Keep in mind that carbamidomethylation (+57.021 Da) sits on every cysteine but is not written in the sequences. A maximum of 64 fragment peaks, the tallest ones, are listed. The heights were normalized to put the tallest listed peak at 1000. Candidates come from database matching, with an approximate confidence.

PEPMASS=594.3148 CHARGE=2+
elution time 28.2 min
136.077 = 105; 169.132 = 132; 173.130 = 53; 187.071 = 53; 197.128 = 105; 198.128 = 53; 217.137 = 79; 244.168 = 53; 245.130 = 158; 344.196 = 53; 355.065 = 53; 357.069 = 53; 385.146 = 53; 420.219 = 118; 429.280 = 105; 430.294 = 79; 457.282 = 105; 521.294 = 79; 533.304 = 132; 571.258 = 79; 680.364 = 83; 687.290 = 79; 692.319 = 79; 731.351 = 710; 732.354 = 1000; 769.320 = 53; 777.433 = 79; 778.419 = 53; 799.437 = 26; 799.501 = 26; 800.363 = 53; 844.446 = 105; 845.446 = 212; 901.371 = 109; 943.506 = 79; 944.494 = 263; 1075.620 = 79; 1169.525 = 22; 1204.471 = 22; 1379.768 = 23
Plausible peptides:
1) FPVIPAECVR	good
Modifications: only the fixed ones
Elemental formula: C54H86N14O14S
Error: -1.5 ppm
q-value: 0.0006
Source protein: Xyloglucan endotransglucosylase/hydrolase (LOC101489665, A0A1S2XCV5)
Measured neutral mass: 1186.615 Da
Stretches of unproven order: F1-P2, P5-R10
Matched peaks:
136.077 = 105 "?"; 169.132 = 132 "?"; 173.130 = 53 "?"; 187.071 = 53 "?"; 197.128 = 105 "?"; 198.128 = 53 "?"; 217.137 = 79 "a2"; 244.168 = 53 "?"; 245.130 = 158 "b2"; 344.196 = 53 "b3"; 355.065 = 53 "?"; 357.069 = 53 "?"; 385.146 = 53 "?"; 420.219 = 118 "?"; 429.280 = 105 "?"; 430.294 = 79 "?"; 457.282 = 105 "b4"; 521.294 = 79 "?"; 533.304 = 132 "?"; 571.258 = 79 "?"; 680.364 = 83 "?"; 687.290 = 79 "?"; 692.319 = 79 "?"; 731.351 = 710 "y6"; 732.354 = 1000 "?"; 769.320 = 53 "?"; 777.433 = 79 "?"; 778.419 = 53 "?"; 799.437 = 26 "?"; 799.501 = 26 "?"; 800.363 = 53 "?"; 844.446 = 105 "y7"; 845.446 = 212 "?"; 901.371 = 109 "?"; 943.506 = 79 "y8"; 944.494 = 263 "?"; 1075.620 = 79 "?"; 1169.525 = 22 "?"; 1204.471 = 22 "?"; 1379.768 = 23 "?"

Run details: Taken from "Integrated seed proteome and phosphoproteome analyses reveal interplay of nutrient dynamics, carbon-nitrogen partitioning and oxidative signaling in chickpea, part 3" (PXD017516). organism=Cicer arietinum. Protease used: trypsin. Which instrument? TripleTOF 6600.